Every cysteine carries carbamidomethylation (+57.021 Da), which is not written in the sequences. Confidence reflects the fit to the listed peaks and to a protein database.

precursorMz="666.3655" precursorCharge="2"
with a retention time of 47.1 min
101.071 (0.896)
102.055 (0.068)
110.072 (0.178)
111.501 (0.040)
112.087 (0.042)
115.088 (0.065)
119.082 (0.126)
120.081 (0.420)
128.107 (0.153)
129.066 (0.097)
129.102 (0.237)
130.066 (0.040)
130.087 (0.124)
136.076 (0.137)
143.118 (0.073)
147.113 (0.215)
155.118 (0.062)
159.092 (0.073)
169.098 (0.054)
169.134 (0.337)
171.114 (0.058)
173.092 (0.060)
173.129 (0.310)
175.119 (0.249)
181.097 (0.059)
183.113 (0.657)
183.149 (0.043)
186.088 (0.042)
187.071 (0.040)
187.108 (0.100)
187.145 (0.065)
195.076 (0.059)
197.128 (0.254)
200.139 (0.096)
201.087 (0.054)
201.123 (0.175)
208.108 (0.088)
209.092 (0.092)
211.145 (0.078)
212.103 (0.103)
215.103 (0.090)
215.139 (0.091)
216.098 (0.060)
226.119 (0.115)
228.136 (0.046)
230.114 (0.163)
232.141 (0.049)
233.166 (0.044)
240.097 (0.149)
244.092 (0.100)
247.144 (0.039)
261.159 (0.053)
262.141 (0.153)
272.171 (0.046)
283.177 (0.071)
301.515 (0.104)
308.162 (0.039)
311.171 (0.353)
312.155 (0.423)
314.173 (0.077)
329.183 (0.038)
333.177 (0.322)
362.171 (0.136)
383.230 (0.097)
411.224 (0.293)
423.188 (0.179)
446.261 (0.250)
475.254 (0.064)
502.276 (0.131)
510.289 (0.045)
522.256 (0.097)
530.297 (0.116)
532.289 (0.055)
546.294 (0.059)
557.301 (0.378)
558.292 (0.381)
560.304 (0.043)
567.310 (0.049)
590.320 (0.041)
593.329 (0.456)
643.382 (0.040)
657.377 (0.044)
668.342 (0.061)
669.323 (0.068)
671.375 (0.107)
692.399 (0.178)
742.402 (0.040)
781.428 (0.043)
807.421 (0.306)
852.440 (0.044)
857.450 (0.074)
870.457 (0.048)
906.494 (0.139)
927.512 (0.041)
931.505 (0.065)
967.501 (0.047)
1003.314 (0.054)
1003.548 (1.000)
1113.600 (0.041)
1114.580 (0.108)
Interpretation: VTQPVDVFIADK (prob. 99%)
Mods: none | Molecular formula: C61H98N14O19 | Intensity explained: 69% | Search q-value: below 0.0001 | Source protein: 2-C-methyl-D-erythritol 4-phosphate cytidylyltransferase (ispD, A0ABY6I547) | Residues: 231-242 | Species: Streptomyces peucetius | Neutral mass: 1330.716 Da | Order not fixed by the main ion series: V1-T2
Identified fragments:
m/z 101.071: imm Q
m/z 120.081: imm F
m/z 129.102: y1-18
m/z 130.087: y1-17
m/z 147.113: y1
m/z 169.134: internal-PV-28
m/z 173.129: a2
m/z 183.113: b2-18
m/z 187.071: internal-AD
m/z 187.108: internal-VD-28
m/z 197.128: internal-PV
m/z 201.123: b2
m/z 212.103: internal-TQ-18
m/z 215.103: internal-VD
m/z 226.119: internal-QP
m/z 230.114: internal-TQ
m/z 233.166: internal-FI-28
m/z 247.144: internal-VF
m/z 261.159: internal-FI
m/z 262.141: y2
m/z 311.171: b3-18
m/z 312.155: b3-17
m/z 314.173: internal-VDV
m/z 329.183: b3
m/z 333.177: y3
m/z 362.171: internal-DVF
m/z 411.224: internal-PVDV
m/z 446.261: y4
m/z 475.254: internal-DVFI
m/z 502.276: y9(2+)
m/z 557.301: y10-18(2+)
m/z 558.292: internal-PVDVF
m/z 593.329: y5
m/z 671.375: internal-PVDVFI
m/z 692.399: y6
m/z 807.421: y7
m/z 906.494: y8
m/z 1003.548: y9
m/z 1113.600: y10-18
m/z 1114.580: y10-17

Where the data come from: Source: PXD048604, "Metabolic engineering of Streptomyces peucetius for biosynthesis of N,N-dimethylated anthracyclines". Sampled organism(s): Streptomyces peucetius subsp. caesius. Cleaved with trypsin. The spectra come from Q Exactive HF, and fragmentation was by HCD.